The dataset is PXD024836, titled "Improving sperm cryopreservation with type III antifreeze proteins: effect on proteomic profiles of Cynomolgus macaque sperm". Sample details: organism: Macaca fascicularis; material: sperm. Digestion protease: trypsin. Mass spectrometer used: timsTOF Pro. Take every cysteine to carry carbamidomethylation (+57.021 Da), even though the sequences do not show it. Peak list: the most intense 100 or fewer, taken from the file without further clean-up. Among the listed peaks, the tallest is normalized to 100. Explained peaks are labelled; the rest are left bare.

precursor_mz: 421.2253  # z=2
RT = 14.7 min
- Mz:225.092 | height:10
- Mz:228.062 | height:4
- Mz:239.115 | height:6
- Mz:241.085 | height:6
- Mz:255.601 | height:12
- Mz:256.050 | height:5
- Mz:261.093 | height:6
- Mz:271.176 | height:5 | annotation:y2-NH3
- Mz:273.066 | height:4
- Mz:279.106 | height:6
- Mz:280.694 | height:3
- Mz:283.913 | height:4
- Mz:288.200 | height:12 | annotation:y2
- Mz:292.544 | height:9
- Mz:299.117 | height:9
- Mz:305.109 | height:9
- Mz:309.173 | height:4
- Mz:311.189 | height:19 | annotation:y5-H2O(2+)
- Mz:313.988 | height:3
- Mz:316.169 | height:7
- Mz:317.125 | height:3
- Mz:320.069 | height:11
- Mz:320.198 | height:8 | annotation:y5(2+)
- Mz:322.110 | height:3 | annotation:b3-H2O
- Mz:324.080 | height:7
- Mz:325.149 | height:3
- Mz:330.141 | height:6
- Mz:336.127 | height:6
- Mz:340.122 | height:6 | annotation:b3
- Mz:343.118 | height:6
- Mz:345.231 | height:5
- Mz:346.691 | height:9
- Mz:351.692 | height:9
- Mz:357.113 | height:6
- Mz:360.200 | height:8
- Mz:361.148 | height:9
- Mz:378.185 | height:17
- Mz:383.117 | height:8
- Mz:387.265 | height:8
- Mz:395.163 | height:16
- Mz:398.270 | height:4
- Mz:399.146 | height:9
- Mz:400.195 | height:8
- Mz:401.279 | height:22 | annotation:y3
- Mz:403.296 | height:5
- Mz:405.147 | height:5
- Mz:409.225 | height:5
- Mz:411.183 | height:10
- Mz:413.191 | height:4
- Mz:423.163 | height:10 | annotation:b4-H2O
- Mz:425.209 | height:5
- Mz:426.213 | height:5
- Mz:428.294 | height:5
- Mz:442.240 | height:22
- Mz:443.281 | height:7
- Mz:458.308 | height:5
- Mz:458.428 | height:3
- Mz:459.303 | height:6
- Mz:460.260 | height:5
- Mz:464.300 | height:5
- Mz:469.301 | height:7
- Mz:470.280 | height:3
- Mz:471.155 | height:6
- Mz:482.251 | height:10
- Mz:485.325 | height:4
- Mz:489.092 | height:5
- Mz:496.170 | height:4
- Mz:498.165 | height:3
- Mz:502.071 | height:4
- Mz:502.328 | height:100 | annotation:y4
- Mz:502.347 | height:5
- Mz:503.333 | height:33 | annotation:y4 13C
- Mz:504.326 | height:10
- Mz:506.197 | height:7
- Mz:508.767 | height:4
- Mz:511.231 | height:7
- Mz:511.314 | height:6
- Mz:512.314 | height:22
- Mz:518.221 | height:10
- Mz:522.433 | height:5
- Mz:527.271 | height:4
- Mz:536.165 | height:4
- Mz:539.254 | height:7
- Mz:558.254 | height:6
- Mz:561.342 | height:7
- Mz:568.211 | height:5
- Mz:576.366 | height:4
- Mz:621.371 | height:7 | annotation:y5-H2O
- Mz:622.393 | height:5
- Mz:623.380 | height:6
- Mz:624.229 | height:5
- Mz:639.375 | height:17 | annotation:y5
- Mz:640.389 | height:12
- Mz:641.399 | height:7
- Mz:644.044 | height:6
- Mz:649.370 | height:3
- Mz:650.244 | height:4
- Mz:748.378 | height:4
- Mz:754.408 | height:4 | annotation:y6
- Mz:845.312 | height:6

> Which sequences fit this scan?
SDHTLLR
Est. probability: 0.95

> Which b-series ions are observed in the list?
b3.

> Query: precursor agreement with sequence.
Theoretical m/z 421.2300; mass error -11.1 ppm.

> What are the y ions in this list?
y2, y3, y4, y5 and y6.

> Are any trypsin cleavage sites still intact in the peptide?
None.